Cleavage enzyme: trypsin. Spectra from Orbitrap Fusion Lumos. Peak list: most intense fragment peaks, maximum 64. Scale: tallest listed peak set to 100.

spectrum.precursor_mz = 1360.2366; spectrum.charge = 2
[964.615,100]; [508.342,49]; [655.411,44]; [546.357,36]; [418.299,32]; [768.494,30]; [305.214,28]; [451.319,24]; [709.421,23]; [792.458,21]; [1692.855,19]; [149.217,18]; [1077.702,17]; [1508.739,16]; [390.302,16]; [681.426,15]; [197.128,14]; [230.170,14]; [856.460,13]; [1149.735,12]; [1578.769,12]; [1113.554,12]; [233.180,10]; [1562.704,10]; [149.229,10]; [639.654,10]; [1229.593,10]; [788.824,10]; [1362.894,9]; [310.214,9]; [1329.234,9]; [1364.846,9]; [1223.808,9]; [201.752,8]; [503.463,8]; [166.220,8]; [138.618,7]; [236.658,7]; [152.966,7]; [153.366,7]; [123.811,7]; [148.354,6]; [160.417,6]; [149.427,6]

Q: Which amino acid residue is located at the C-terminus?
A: Residue: lysine (K).

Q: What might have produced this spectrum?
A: [TMTpro]-IQYM[Oxidation]AGEDQSQALPVIFGK[TMTpro] (99%)

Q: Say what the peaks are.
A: 197.128: internal PV; 305.214: tag ion; 310.214: internal LPV; 390.302: a1; 418.299: b1; 451.319: y1; 508.342: y2; 546.357: b2; 655.411: y3; 681.426: a3; 709.421: b3; 768.494: y4; 792.458: b4-CH4SO; 856.460: b4; 964.615: y6; 1077.702: y7; 1113.554: b7; 1578.769: b12-CH4SO

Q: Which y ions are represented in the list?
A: y1, y2, y3, y4, y6 and y7.

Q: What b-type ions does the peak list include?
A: b1, b2, b3, b4 and b7.

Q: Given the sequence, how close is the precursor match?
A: m/z calculated: 1360.2347. Resulting error: +1.4 ppm.

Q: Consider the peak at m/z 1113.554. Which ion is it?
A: The peak at m/z 1113.554 is assigned to b7, which represents the first 7 residues (IQYMAGE), charge 1+.